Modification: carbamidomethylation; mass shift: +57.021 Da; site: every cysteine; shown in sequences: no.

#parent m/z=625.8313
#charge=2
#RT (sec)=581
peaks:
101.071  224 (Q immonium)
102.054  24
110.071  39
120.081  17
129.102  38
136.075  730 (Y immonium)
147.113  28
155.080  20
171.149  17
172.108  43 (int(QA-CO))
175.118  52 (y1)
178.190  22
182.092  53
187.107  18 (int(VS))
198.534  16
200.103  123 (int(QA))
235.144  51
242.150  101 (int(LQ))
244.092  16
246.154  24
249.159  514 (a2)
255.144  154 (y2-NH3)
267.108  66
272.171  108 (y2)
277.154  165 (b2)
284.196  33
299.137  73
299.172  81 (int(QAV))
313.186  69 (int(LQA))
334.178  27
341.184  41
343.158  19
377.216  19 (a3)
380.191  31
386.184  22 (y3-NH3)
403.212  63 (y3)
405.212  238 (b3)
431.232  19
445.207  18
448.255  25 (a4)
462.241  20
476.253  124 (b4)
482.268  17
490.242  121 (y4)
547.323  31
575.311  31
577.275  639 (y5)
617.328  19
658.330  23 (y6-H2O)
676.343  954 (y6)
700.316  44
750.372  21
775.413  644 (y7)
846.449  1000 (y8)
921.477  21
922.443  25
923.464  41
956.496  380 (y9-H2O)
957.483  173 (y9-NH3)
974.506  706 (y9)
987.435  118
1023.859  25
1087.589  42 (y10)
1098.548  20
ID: YLQAVVSSMPR [99%]
Molecular formula: C55H91N15O16S | Share of listed intensity explained: 87% | Bonds covered: 10 of 10 | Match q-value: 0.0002 | Observed mass: 1249.648 Da | Order not shown by the fragments: none

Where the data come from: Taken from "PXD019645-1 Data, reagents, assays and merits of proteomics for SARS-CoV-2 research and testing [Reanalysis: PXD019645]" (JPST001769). Proteins were digested with trypsin. Recorded on Orbitrap Fusion Lumos.